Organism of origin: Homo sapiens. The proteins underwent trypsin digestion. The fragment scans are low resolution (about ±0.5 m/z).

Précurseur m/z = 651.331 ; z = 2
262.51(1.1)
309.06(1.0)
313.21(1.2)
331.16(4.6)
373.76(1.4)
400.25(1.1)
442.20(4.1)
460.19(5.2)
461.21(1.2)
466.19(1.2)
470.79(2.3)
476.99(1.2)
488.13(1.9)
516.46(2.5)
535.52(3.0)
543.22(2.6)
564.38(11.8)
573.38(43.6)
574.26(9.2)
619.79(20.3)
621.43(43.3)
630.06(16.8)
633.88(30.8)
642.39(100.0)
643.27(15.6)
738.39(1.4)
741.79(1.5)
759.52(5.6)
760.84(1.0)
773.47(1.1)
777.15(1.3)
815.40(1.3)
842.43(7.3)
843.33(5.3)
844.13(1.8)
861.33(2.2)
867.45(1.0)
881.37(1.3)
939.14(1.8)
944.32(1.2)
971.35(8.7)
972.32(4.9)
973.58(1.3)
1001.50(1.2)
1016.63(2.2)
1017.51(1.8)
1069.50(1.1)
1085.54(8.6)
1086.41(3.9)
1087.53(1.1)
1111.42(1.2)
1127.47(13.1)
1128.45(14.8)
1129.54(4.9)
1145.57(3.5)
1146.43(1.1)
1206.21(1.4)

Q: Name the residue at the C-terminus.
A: R = arginine.

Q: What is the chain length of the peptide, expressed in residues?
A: The peptide has 10 residues.

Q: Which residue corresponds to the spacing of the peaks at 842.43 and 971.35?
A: The gap amounts to 128.92; the matching residue is glutamate (E) at residue mass 129.04.

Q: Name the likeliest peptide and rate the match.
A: REQEVAEERR
Confidence: almost certain

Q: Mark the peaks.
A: 642.39 = precursor-H2O^2+, 573.38 = y9^2+, 1128.45 = y9-NH3, 1127.47 = b9, 564.38 = b9^2+ or y9-H2O^2+, 971.35 = b8, 842.43 = b7, 759.52 = y6, 460.19 = y3, 972.32 = b8 M+1, 1129.54 = y9-NH3 M+1, 331.16 = y2, 442.20 = y3-H2O, 1145.57 = y9, 543.22 = b4, 1016.63 = y8, 1017.51 = y8 M+1, 461.21 = y3 M+1, 1146.43 = y9 M+1